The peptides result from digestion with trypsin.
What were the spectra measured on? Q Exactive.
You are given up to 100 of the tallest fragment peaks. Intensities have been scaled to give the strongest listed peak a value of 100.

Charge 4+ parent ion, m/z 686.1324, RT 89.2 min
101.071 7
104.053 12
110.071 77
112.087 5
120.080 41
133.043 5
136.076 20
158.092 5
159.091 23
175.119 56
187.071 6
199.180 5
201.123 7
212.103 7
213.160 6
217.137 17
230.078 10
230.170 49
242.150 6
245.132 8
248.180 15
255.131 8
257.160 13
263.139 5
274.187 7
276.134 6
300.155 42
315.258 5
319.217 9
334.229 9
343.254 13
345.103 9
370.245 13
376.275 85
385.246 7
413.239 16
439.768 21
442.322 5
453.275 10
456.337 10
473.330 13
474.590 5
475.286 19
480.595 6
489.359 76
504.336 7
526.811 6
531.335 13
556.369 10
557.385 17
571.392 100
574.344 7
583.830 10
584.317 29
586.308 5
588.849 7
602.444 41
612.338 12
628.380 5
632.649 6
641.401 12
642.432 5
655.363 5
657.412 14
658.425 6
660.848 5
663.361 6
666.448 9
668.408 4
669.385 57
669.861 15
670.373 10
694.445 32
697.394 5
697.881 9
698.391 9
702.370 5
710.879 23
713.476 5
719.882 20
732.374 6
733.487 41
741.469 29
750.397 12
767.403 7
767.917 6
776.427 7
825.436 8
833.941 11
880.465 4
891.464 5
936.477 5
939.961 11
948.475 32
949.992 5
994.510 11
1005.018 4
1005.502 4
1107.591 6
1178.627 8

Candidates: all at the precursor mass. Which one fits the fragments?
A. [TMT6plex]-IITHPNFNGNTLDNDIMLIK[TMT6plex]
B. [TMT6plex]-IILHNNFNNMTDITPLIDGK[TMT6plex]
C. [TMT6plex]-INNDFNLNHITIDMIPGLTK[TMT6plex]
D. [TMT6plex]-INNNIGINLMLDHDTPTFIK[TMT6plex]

Choice A, [TMT6plex]-IITHPNFNGNTLDNDIMLIK[TMT6plex]. Count the b and y ions that match: 17 for A, 4 for B, 2 for C and 3 for D.

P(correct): 99%
Peak identities:
immonium M: 104.05
immonium H: 110.07
immonium F: 120.08
intact tag: 230.17
a1: 315.26
b1: 343.25
internal DND: 345.10
y1: 376.28
b6(2+): 453.28
b2: 456.34
y2: 489.36
b7(2+): 526.81
b3: 557.39
b8(2+): 583.83
y3: 602.44
b9(2+): 612.34
b10-NH3(2+): 660.85
a4: 666.45
b4: 694.45
b11-H2O(2+): 710.88
b11(2+): 719.88
y4: 733.49
b12-NH3(2+): 767.92
b12(2+): 776.43
b13(2+): 833.94
b15-NH3(2+): 939.96
b15(2+): 948.48
b16(2+): 1005.02